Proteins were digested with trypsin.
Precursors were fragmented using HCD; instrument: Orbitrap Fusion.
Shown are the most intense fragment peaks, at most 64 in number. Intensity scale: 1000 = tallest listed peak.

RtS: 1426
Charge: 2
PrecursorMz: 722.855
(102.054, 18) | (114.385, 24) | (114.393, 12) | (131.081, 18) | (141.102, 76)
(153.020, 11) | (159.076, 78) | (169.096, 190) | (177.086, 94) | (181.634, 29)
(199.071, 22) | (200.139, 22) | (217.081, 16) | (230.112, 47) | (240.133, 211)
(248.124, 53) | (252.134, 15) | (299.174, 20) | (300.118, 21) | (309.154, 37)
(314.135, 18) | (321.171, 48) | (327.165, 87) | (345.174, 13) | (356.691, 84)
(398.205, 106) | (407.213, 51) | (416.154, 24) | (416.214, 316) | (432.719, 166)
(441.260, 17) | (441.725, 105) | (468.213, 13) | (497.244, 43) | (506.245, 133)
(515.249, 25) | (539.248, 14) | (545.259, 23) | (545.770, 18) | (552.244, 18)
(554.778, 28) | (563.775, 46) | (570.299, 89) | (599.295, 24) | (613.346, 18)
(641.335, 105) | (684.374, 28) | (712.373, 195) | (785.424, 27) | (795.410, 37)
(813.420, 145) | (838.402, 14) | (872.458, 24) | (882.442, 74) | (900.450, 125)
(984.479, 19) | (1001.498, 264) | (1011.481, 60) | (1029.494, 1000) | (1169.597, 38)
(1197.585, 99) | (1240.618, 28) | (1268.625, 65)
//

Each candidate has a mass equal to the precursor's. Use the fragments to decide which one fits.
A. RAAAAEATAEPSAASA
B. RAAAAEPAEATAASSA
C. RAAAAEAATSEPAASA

C, sequence RAAAAEAATSEPAASA. In terms of matched b and y ions, the counts are 11 for A, 4 for B and 18 for C.

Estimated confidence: very strong
Ions assigned: 102.054: imm(E); 141.102: internal PA-CO; 159.076: y2-H2O; 169.096: internal PA; 177.086: y2; 199.071: internal SE-H2O; 217.081: internal SE; 230.112: y3-H2O; 240.133: internal PAA; 248.124: y3; 314.135: internal SEP; 327.165: internal PAAS; 356.691: b8++; 398.205: y5-H2O; 407.213: b9++; 416.214: y5; 441.260: b5; 441.725: b10-H2O++; 506.245: b11-H2O++; 515.249: b11++; 545.259: y6; 563.775: b12++; 570.299: b6; 599.295: b13++; 641.335: b7; 684.374: a8; 712.373: b8; 785.424: a9; 795.410: b9-H2O; 813.420: b9; 872.458: a10; 882.442: b10-H2O; 900.450: b10; 1001.498: a11; 1011.481: b11-H2O; 1029.494: b11; 1197.585: b13; 1240.618: a14; 1268.625: b14